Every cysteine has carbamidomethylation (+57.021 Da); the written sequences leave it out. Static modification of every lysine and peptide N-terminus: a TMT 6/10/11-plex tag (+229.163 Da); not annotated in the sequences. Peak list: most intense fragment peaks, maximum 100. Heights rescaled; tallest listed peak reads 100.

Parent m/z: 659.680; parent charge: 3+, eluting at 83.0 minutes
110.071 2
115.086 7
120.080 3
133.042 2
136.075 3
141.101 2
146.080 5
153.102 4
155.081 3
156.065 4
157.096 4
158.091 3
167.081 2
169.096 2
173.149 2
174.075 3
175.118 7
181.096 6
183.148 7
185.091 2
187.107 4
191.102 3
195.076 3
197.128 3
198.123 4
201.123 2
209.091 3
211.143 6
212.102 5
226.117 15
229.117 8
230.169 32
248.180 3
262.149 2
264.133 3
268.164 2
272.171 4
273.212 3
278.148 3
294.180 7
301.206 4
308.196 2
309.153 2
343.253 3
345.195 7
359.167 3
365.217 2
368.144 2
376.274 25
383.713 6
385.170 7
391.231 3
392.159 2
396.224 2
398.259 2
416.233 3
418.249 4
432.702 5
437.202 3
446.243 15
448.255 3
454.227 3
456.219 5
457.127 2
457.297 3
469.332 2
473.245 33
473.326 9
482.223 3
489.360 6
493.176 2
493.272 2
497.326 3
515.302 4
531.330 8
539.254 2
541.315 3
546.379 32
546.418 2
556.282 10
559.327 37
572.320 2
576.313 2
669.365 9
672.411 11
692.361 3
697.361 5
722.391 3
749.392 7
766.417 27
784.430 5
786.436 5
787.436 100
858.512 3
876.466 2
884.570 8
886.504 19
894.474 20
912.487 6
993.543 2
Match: DTIIDVVGAPLT[Phospho]PNSR - 0.99
Modifications: phosphorylation on T12
Calculated mass: 1976.0183 Da
Intensity explained: 60%
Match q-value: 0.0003
Protein: DNA methyltransferase 1-associated protein 1 (DMAP1, Q9NPF5)
Position in protein: 434-449
Observed mass: 1976.018 Da
Annotated peaks:
  141.10 int(AP-CO)
  157.10 int(VG)
  158.09 y1-NH3+
  169.10 int(AP)
  175.12 y1+
  183.15 int(PL-CO)
  201.12 int(ID-CO)
  211.14 int(PL)
  212.10 int(PN)
  226.12 int(GAP)
  229.12 int(ID)
  230.17 intact tag
  262.15 y2+
  345.20 b1+
  359.17 y3-NH3+
  383.71 y7-H3PO4++
  392.16 int(PLT[Phospho])
  418.25 a2+
  432.70 y7++
  446.24 b2+
  456.22 y4-NH3+
  473.25 y4+
  531.33 a3+
  541.32 b3-H2O+
  556.28 y5-H3PO4+
  559.33 b3+
  669.37 y6-H3PO4+
  672.41 b4+
  766.42 y7-H3PO4+
  787.44 b5+
  858.51 a6+
  886.50 b6+
  894.47 y9-H3PO4+
  993.54 y10-H3PO4+

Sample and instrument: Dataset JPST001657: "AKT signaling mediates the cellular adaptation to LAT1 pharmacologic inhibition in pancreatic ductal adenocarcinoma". Sample species: Homo sapiens. Enzyme used for proteolysis: trypsin. Measured on Q Exactive.